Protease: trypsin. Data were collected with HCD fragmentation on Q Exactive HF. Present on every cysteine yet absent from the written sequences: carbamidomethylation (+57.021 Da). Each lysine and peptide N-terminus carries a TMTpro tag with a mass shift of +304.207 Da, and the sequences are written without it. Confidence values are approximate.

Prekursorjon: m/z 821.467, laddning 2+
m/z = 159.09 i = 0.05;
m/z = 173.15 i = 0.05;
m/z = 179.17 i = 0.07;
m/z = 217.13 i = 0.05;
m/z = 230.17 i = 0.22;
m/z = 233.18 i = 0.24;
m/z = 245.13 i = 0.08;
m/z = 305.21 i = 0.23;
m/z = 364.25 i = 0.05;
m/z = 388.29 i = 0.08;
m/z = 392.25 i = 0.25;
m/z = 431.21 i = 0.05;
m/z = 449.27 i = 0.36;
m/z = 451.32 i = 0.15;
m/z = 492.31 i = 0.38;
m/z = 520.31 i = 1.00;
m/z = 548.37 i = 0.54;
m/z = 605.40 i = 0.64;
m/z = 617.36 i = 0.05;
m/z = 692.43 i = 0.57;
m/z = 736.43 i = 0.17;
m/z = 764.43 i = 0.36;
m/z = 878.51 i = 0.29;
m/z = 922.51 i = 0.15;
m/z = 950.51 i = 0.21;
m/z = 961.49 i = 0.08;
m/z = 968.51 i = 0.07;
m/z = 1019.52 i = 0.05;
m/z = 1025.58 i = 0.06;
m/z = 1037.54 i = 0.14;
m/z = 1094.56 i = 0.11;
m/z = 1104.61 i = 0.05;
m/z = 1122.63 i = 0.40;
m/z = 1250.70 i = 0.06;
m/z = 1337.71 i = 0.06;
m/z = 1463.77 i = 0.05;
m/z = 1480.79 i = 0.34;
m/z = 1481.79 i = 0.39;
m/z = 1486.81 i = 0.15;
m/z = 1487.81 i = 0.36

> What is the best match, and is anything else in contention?
SGAPFWSGPK
Estimated confidence: 0.99

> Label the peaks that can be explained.
159.09 is W immonium; 217.13 is PF-CO internal; 245.13 is PF internal; 305.21 is whole tag; 364.25 is a1; 392.25 is b1; 431.21 is PFW internal; 449.27 is b2; 451.32 is y1; 492.31 is a3; 520.31 is b3; 548.37 is y2; 605.40 is y3; 617.36 is b4; 692.43 is y4; 736.43 is a5; 764.43 is b5; 878.51 is y5; 922.51 is a6; 950.51 is b6; 1019.52 is b7-H2O; 1025.58 is y6; 1037.54 is b7; 1094.56 is b8; 1104.61 is y7-H2O; 1122.63 is y7; 1250.70 is y9

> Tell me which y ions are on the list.
y1, y2, y3, y4, y5, y6, y7 and y9.

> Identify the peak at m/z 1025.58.
m/z 1025.58 is assigned as y6, that is, the last 6 residues (FWSGPK), charge 1+.

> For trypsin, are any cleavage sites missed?
No, none.